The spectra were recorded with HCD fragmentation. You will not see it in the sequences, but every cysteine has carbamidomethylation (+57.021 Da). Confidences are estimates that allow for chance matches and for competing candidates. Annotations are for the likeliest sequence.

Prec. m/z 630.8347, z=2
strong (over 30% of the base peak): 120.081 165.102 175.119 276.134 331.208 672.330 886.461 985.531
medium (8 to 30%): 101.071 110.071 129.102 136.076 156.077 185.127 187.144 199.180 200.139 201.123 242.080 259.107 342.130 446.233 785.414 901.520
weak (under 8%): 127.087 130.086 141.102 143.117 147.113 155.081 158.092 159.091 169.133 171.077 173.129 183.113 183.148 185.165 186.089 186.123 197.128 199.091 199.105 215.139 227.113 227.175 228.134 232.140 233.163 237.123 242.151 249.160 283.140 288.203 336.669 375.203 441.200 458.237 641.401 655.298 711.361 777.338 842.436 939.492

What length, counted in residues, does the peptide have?
Residues: 11.

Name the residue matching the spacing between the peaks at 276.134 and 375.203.
With a residue mass of 99.068, valine (V) matches the gap of 99.069.

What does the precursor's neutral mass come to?
1259.655 Da, i.e. (m/z − 1.00728) × 2.

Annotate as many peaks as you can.
  175.119 y1 +R
  232.140 y2 +G
  331.208 y3 +V
  446.233 y4 +D
  672.330 y6 +PE
  336.669 y6^2+
  785.414 y7 +L
  886.461 y8 +T
  985.531 y9 +V
  276.134 b2 +FQ
  375.203 b3 +V
  158.092 y1-NH3
  655.298 y6-NH3
  259.107 b2-NH3
  458.237 b4-H2O
  173.129 VT-CO internal
  183.113 VT-H2O internal
  187.144 TL-CO internal
  197.128 TL-H2O internal
  200.139 QV-CO internal
  201.123 VT internal
  215.139 TL internal
  228.134 QV internal
  342.130 PED internal
  441.200 PEDV internal
  101.071 immonium Q
  120.081 immonium F

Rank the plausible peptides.
FQVTLPEDVGR
Certainty: high

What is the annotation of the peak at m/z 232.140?
m/z 232.140 is due to y2, that is, the last 2 residues (GR), charge 1+.

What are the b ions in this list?
b2 and b3.